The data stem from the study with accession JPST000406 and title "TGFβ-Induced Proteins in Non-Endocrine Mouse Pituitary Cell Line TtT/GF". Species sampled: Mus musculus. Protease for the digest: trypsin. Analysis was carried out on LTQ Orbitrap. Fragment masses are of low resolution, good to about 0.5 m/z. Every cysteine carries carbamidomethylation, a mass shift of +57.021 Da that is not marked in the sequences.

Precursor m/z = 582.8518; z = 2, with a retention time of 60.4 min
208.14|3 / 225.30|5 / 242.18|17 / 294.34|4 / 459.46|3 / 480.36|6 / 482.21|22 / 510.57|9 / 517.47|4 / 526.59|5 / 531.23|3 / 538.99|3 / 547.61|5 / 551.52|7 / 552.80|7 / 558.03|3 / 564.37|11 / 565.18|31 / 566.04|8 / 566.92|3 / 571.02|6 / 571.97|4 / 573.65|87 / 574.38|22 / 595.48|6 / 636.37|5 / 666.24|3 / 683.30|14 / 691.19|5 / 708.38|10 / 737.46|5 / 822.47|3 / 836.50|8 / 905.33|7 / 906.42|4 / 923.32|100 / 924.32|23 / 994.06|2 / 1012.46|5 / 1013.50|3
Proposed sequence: LQSQLLSIEK(+6)
Assignment confidence: 50%
Close rivals: LQSQLLSLEK(+6) 50%
I/L variants: identical fragment masses.
Fragment assignments (best match):
242.18	b2
482.21	y4
573.65	precursor-H2O++
666.24	b6-NH3
683.30	b6
708.38	y6
836.50	y7
923.32	y8
924.32	y8 13C
1012.46	b9
1013.50	b9 13C